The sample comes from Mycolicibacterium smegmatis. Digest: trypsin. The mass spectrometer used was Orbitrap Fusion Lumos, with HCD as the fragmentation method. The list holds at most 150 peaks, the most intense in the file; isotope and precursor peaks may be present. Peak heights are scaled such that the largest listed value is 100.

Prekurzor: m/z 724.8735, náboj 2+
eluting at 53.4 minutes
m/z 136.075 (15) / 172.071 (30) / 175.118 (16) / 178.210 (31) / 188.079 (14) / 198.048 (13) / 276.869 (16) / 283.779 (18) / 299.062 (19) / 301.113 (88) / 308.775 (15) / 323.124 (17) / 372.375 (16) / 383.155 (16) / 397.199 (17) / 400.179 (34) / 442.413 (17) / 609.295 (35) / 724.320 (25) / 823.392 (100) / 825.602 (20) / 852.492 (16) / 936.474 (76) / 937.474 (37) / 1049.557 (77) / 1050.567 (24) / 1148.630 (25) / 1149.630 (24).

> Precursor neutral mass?
First m/z − 1.00728, then × 2: 1447.732 Da.

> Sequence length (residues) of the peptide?
13 residues.

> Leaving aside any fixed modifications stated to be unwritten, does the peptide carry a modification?
No.

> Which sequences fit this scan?
1. NGEVLIVDEFTGR: very high

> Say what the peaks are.
* 172.07 = b2
* 175.12 = y1
* 301.11 = b3
* 383.16 = b4-NH3
* 400.18 = b4
* 609.30 = y5
* 823.39 = y7
* 936.47 = y8
* 937.47 = y8 13C
* 1049.56 = y9
* 1050.57 = y9 13C
* 1148.63 = y10
* 1149.63 = y10 13C

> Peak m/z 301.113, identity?
m/z 301.113 is labelled b3, which refers to the first 3 residues (NGE), charge 1+.

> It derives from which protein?
Protein translocase subunit SecA 1 (secA1, P71533), residues 308 to 320.

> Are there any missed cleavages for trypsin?
No missed cleavages.